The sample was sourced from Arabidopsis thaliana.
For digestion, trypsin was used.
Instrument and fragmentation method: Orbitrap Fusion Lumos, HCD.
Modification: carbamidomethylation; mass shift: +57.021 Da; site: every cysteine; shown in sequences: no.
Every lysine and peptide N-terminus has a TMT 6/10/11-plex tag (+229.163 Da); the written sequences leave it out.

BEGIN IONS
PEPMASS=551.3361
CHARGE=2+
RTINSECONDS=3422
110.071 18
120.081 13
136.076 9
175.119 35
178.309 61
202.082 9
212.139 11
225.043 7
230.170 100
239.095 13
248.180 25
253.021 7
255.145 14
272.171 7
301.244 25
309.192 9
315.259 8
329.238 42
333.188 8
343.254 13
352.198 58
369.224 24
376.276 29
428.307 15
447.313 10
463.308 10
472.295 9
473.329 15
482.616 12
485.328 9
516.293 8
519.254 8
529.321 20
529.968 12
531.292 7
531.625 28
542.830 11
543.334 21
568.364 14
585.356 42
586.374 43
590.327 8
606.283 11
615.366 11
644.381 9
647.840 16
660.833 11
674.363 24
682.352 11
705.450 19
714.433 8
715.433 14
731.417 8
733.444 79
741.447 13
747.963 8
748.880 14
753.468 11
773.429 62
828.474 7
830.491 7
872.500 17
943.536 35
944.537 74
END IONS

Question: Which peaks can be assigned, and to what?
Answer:
| m/z | ion |
|---|---|
| 230.170 | whole tag |
| 733.444 | b5 |
| 773.429 | y7 |
| 352.198 | y3-NH3 |
| 586.374 | b4 |
| 329.238 | b1 |
| 175.119 | y1 |
| 301.244 | a1 |
| 369.224 | y3 |
| 674.363 | y6 |
| 705.450 | a5 |
| 428.307 | b2 |
| 255.145 | y2-NH3 |
| 715.433 | b5-H2O |
| 568.364 | b4-H2O |
| 120.081 | immonium F |
| 485.328 | b3 |
| 516.293 | y4 |
| 830.491 | b6 |
| 272.171 | y2 |

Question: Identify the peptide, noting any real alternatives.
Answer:
* VVGTFPPR: 99%

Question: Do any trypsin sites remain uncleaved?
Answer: No missed cleavages.

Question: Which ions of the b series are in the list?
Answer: b1, b2, b3, b4, b5 and b6.

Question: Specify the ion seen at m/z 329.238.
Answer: The ion b1 accounts for m/z 329.238: the first residue (V), charge 1+.

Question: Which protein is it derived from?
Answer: Protein MAINTENANCE OF PSII UNDER HIGH LIGHT 1 (MPH1, Q9FL44), residues 72 to 79 (other genes whose proteins hold it: 2).